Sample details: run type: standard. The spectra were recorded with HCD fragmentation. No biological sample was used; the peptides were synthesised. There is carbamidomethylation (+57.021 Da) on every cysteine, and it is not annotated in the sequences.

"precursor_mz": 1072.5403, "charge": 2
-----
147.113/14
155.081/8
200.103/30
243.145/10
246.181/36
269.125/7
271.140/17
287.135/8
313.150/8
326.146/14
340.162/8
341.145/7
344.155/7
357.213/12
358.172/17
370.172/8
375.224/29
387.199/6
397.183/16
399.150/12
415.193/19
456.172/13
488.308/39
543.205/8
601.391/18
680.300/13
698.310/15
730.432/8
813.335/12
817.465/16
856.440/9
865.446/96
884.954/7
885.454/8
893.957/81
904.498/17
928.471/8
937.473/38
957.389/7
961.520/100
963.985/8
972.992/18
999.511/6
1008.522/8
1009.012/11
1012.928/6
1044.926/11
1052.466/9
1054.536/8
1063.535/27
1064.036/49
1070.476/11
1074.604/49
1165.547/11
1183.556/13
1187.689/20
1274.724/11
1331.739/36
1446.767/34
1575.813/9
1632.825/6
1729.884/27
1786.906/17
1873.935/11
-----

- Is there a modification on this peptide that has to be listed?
  No, there is none to report.

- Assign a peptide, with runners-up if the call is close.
  GAAASGPGEDGSLLGSSEILEVK
Reliability: 99%

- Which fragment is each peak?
  y1 at 147.113, y2 at 246.181, y3 at 375.224, y4 at 488.308, y5 at 601.391, y6 at 730.432, y7 at 817.465, y8 at 904.498, y9 at 961.520, y10 at 1074.604, y11 at 1187.689, y12 at 1274.724, y13 at 1331.739, y14 at 1446.767, y15 at 1575.813, y16 at 1632.825, y17 at 1729.884, y17²⁺ at 865.446, y18 at 1786.906, y18²⁺ at 893.957, y19 at 1873.935, y19²⁺ at 937.473, y20²⁺ at 972.992, b3 at 200.103, b4 at 271.140, b5 at 358.172, b6 at 415.193, b9 at 698.310, b10 at 813.335, b12 at 957.389, b13 at 1070.476, b14 at 1183.556, y3-H2O at 357.213, y17-H2O²⁺ at 856.440, y18-H2O²⁺ at 884.954, y19-H2O²⁺ at 928.471, y20-H2O²⁺ at 963.985, y21-H2O²⁺ at 999.511, b5-H2O at 340.162, b6-H2O at 397.183, b9-H2O at 680.300, b13-H2O at 1052.466, b14-H2O at 1165.547, a4 at 243.145, a6 at 387.199, precursor-H2O²⁺ at 1063.535, GP internal at 155.081, AASG internal at 287.135, ASGP internal at 313.150, GPGE internal at 341.145, PGED internal at 399.150, PGEDG internal at 456.172, PGEDGS internal at 543.205, y18-H2O²⁺ 13C at 885.454, precursor-H2O²⁺ 13C at 1064.036

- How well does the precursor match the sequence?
  With a calculated m/z of 1072.5395, the error comes to +0.7 ppm.

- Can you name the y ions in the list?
  y1, y2, y3, y4, y5, y6, y7, y8, y9, y10, y11, y12, y13, y14, y15, y16, y17, y18, y19 and y20.

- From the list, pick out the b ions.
  b3, b4, b5, b6, b9, b10, b12, b13 and b14.